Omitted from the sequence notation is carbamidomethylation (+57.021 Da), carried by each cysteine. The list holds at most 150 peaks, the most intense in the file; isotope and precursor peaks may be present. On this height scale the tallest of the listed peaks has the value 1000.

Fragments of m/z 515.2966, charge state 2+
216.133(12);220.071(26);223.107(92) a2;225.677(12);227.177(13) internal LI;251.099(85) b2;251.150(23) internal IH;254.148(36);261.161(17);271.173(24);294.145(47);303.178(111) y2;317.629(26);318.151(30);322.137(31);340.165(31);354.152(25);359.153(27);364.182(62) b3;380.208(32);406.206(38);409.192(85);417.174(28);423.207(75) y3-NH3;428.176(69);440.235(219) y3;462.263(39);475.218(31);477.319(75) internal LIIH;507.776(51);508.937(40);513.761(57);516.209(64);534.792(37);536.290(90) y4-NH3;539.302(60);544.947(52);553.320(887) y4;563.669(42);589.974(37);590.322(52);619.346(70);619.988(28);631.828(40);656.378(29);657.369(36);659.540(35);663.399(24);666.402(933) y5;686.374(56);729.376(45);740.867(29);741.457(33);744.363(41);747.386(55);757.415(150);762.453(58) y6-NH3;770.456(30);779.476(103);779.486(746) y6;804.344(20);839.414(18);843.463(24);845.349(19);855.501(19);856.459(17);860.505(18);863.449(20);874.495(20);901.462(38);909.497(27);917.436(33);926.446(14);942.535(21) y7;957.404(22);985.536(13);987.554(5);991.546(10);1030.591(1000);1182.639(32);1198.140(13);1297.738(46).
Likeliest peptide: SYLIIHQR
Est. probability: 0.50
Alternative assignments: SYLLIHQR (0.50)
These differ only by I and L, which have the same mass.
Neutral mass: 1028.579 Da

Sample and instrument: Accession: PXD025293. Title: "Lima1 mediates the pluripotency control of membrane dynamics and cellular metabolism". The sample material stems from Mus musculus. Proteins were subjected to digestion with trypsin. Instrument = timsTOF Pro. Fragment peaks have been charge-reduced to 1+ wherever their charge could be determined.